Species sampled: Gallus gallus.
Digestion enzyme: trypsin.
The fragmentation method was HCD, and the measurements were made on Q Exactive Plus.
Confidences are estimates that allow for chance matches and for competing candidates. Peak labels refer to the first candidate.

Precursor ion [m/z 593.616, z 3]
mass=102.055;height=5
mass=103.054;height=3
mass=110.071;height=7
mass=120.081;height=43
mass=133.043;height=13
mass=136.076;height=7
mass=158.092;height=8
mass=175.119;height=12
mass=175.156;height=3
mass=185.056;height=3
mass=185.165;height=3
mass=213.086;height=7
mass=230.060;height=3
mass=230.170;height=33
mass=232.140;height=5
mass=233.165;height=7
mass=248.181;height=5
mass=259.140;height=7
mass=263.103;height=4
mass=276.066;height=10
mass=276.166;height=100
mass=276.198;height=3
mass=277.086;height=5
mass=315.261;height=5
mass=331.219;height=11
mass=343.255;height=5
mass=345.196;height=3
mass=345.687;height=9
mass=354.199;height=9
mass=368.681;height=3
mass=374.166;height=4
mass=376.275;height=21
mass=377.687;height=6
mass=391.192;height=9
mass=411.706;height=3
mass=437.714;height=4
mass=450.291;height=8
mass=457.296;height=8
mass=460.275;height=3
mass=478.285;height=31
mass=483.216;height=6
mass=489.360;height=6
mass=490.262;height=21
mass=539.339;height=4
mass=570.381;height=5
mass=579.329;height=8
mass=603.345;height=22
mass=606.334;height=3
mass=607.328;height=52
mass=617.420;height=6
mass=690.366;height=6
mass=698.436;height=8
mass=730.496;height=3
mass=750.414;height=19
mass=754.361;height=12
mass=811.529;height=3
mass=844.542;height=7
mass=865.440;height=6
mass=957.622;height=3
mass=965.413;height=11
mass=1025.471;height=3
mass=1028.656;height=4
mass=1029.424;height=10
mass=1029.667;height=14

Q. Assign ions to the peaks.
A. 175.119 [y1 +R]; 276.166 [y2 +T]; 391.192 [y3 +D]; 490.262 [y4 +V]; 603.345 [y5 +I]; 750.414 [y6 +F]; 865.440 [y7 +D]; 1025.471 [y8 +C(cam)]; 331.219 [b1 +(tmt)-T]; 478.285 [b2 +F]; 607.328 [b3 +E]; 754.361 [b4 +M(ox)]; 1029.424 [b6 +C(cam)D]; 158.092 [y1-NH3]; 259.140 [y2-NH3]; 374.166 [y3-NH3]; 460.275 [b2-H2O]; 690.366 [b4-CH4SO]; 450.291 [a2]; 579.329 [a3]; 263.103 [internal DF]; 276.066 [internal C(cam)D]; 277.086 [internal EM(ox)]; 102.055 [imm(E)]; 120.081 [imm(F)]; 133.043 [imm(C(cam))]; 230.170 [whole tag]

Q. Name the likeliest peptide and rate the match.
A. (tmt)-TFEM(ox)C(cam)DFIVDTR (secure)

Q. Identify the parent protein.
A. Filamin B (FLNB, A0A1D5NYG3), residues 2067 to 2078; number of other genes with the same peptide: 1.